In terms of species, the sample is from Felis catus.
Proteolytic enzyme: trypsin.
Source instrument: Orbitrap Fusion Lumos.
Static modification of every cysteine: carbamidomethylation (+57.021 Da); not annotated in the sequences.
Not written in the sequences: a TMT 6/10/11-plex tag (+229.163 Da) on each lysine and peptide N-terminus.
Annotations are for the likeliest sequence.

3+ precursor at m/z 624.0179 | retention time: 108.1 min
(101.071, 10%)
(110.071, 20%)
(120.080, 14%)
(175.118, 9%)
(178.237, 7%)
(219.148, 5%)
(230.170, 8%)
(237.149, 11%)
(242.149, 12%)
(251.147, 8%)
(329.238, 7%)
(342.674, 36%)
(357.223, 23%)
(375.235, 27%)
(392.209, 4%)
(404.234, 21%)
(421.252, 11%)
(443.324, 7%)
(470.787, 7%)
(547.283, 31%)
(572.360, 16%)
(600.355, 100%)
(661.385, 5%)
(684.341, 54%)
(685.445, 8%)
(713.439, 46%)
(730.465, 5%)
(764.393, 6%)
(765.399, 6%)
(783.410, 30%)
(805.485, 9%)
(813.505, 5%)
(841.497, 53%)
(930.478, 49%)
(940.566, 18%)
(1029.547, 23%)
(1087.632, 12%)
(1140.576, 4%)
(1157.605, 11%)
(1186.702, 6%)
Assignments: y1+ = 175.118, y3+ = 375.235, y5+ = 547.283, y6+ = 684.341, y6++ = 342.674, y7+ = 783.410, y7++ = 392.209, y8+ = 930.478, y9+ = 1029.547, y10+ = 1157.605, b2+ = 404.234, b4+ = 600.355, b5+ = 713.439, b6+ = 841.497, b7+ = 940.566, b8+ = 1087.632, b9+ = 1186.702, y3-H2O+ = 357.223, y7-H2O+ = 765.399, y10-NH3+ = 1140.576, a4+ = 572.360, a5+ = 685.445, a6+ = 813.505, int(LQ) = 242.149, imm Q = 101.071, imm H = 110.071, imm F = 120.080, intact tag = 230.170
Interpretation: SSPVLQVFVHGDSLR
Assignment confidence: very high, 99%
Elemental formula: C81[13C]4H137N22[15N]O24; Theoretical neutral mass: 1869.0311 Da; Error: +0.4 ppm; Source protein: Long-chain-fatty-acid--CoA ligase (ACSL5, A0ABI7W132); Position in protein: 618-632; Protein's organism: Felis catus; Precursor neutral mass: 1869.032 Da; Residues whose order the peaks leave open: S1-S2, P3-V4, G11-D12, S13-L14